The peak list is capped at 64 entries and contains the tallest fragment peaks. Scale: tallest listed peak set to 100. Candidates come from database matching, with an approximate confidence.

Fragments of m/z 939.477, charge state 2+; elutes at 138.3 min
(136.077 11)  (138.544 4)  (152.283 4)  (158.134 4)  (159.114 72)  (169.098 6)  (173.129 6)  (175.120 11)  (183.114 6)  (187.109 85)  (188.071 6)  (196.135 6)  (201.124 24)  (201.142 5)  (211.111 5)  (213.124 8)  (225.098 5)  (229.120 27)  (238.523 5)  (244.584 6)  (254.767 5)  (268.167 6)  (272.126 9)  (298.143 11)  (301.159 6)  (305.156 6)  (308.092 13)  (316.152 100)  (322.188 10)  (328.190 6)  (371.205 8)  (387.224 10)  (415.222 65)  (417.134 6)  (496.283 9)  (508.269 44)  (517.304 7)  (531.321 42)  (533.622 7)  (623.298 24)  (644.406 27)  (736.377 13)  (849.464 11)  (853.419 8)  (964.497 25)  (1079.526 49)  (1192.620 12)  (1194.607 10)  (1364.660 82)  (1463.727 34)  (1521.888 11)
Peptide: SVEVVGDIDDLLDWFR
ID confidence: secure, 99%
Alternative assignments: -
Calculated mass: 1876.9207 Da
Cleavages seen: 13 of 15
Marked peaks:
ion	m/z
y_1	175.12
y_2	322.19
y_3	508.27
y_4	623.30
y_5	736.38
y_6	849.46
y_7	964.50
y_8	1079.53
y_9	1192.62
y_11	1364.66
y_12	1463.73
b_2	187.11
b_3	316.15
b_4	415.22
b_2-18	169.10
b_3-18	298.14
b_5-18	496.28
a_2	159.11
a_4	387.22
int(VE-28)	201.12
int(VE-18)	211.11
int(VE)	229.12
int(VGD)	272.13
int(VEV)	328.19

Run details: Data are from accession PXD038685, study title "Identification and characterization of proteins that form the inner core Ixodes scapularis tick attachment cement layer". The study covers Ixodes scapularis and Oryctolagus cuniculus. Sample conditions: extract: urea protein extract, trypsin digest. Digestion protease: trypsin. The mass spectrometer used for acquisition was Q Exactive HF.